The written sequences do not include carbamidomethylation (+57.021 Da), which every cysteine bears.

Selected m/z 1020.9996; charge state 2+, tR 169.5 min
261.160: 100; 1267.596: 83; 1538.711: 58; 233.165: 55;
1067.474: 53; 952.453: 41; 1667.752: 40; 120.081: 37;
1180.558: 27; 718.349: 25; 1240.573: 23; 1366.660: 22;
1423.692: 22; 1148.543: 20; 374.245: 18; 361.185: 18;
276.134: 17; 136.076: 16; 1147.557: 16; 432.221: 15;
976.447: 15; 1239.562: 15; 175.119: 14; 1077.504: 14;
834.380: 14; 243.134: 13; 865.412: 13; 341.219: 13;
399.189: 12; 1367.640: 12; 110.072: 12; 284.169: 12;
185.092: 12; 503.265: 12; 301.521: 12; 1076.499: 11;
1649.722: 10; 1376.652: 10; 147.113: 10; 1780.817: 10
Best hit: FLIEN[Deamidated]GVSLDSFSQAAGER (confidence 0.99)
Precursor mass error: +2.3 ppm
Bond coverage: 14 of 18
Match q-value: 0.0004
Ions assigned: 261.160 (b2) | 1267.596 (y12) | 233.165 (a2) | 1067.474 (y10) | 952.453 (y9) | 1667.752 (y16) | 120.081 (imm(F)) | 1180.558 (y11) | 718.349 (y7) | 1366.660 (y13) | 1423.692 (y14) | 374.245 (b3) | 361.185 (y3) | 432.221 (y4) | 175.119 (y1) | 834.380 (y16 2+) | 243.134 (int. IE) | 865.412 (y8) | 503.265 (y5) | 1649.722 (y16-H2O) | 1780.817 (y17)

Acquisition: Conditions of this sample: organism: Gallus gallus; fraction: high-pH fraction 7. Digestion was done with trypsin. Fragmentation by HCD; spectra measured on Q Exactive.